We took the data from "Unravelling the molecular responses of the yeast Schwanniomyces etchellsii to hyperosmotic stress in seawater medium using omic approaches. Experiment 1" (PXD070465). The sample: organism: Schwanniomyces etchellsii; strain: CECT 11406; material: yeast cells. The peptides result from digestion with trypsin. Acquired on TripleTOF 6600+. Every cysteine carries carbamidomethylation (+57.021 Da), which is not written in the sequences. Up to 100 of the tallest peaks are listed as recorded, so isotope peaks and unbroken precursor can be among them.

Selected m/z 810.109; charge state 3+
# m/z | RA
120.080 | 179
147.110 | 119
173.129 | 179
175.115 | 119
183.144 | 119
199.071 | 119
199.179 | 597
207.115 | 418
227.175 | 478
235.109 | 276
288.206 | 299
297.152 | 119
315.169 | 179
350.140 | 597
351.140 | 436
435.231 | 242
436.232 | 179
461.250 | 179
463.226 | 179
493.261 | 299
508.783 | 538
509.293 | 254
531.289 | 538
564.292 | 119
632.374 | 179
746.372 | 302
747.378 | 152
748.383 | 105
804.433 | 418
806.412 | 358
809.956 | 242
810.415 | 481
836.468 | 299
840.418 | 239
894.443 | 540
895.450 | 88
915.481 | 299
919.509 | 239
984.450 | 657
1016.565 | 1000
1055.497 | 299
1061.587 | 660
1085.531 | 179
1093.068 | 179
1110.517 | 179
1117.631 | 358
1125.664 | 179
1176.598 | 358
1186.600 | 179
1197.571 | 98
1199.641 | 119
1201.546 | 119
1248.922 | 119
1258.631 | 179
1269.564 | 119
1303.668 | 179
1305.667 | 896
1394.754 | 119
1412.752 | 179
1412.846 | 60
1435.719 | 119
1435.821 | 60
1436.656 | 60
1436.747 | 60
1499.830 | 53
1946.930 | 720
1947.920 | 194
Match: ILLDQKITEAGETPLELATASSK
Est. probability: 90%
Calculated monoisotopic mass: 2427.3108 Da | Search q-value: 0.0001 | Neutral mass: 2427.305 Da
Fragment annotation: 147.110 (y(1)); 199.179 (a(2)); 227.175 (b(2)); 493.261 (y(5)); 508.783 (y(10)²⁺); 564.292 (y(6)); 804.433 (prec-NH3³⁺); 806.412 (y(8)); 919.509 (y(9)); 1016.565 (y(10)); 1093.068 (y(21)-NH3²⁺); 1117.631 (y(11)); 1125.664 (b(10)); 1303.668 (y(13)); 1394.754 (b(13)-H2O); 1412.752 (b(13))